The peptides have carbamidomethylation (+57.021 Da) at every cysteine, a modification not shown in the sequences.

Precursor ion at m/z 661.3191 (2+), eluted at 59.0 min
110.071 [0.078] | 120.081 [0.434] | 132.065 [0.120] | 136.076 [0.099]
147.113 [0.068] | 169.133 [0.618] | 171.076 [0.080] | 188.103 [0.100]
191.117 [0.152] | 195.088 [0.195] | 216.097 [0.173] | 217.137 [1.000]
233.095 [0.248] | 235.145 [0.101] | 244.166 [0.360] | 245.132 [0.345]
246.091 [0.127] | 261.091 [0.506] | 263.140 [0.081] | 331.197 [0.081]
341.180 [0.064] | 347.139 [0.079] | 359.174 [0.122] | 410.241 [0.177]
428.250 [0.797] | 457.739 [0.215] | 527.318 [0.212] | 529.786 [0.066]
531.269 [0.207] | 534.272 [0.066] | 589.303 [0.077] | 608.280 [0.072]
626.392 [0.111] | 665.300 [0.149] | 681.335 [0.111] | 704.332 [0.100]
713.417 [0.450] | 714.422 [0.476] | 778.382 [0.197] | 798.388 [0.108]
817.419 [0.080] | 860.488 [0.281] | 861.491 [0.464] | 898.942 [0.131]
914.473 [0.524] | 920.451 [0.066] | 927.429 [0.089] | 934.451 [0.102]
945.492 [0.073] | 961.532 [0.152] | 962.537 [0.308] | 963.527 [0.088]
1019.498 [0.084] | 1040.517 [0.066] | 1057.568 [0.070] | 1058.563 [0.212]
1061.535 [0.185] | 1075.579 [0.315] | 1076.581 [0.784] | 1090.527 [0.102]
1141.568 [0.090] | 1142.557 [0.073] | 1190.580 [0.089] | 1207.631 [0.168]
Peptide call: MEFPLN[Deamidated]AHFSK, 95%
Elemental formula: C61H88N14O17S; Precursor mass error: +4.8 ppm; Share of listed intensity explained: 22%; Bonds covered: 7 of 10; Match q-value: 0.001; Observed mass: 1320.624 Da; Order not shown by the fragments: A7-S10
Peak labels:
110.071 [0.078] [immonium H] | 120.081 [0.434] [immonium F] | 132.065 [0.120] [unassigned] | 136.076 [0.099] [unassigned]
147.113 [0.068] [y1] | 169.133 [0.618] [unassigned] | 171.076 [0.080] [unassigned] | 188.103 [0.100] [unassigned]
191.117 [0.152] [unassigned] | 195.088 [0.195] [unassigned] | 216.097 [0.173] [unassigned] | 217.137 [1.000] [unassigned]
233.095 [0.248] [a2] | 235.145 [0.101] [unassigned] | 244.166 [0.360] [unassigned] | 245.132 [0.345] [unassigned]
246.091 [0.127] [unassigned] | 261.091 [0.506] [b2] | 263.140 [0.081] [unassigned] | 331.197 [0.081] [unassigned]
341.180 [0.064] [unassigned] | 347.139 [0.079] [unassigned] | 359.174 [0.122] [unassigned] | 410.241 [0.177] [unassigned]
428.250 [0.797] [unassigned] | 457.739 [0.215] [y8++] | 527.318 [0.212] [unassigned] | 529.786 [0.066] [unassigned]
531.269 [0.207] [y9++] | 534.272 [0.066] [unassigned] | 589.303 [0.077] [y5] | 608.280 [0.072] [unassigned]
626.392 [0.111] [unassigned] | 665.300 [0.149] [unassigned] | 681.335 [0.111] [int(PLN[Deamidated]AHF)] | 704.332 [0.100] [y6]
713.417 [0.450] [unassigned] | 714.422 [0.476] [unassigned] | 778.382 [0.197] [unassigned] | 798.388 [0.108] [unassigned]
817.419 [0.080] [y7] | 860.488 [0.281] [unassigned] | 861.491 [0.464] [unassigned] | 898.942 [0.131] [unassigned]
914.473 [0.524] [y8] | 920.451 [0.066] [unassigned] | 927.429 [0.089] [unassigned] | 934.451 [0.102] [unassigned]
945.492 [0.073] [unassigned] | 961.532 [0.152] [unassigned] | 962.537 [0.308] [unassigned] | 963.527 [0.088] [unassigned]
1019.498 [0.084] [unassigned] | 1040.517 [0.066] [unassigned] | 1057.568 [0.070] [unassigned] | 1058.563 [0.212] [unassigned]
1061.535 [0.185] [y9] | 1075.579 [0.315] [unassigned] | 1076.581 [0.784] [unassigned] | 1090.527 [0.102] [unassigned]
1141.568 [0.090] [unassigned] | 1142.557 [0.073] [unassigned] | 1190.580 [0.089] [y10] | 1207.631 [0.168] [unassigned]

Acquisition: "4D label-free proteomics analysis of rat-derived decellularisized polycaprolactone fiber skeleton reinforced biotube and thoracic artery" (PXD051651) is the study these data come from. Sample species: Rattus norvegicus. The sample: material: decellularized polycaprolactone fiber reinforced biotube. For digestion, trypsin was used. Instrument: Orbitrap Fusion; fragmentation: HCD.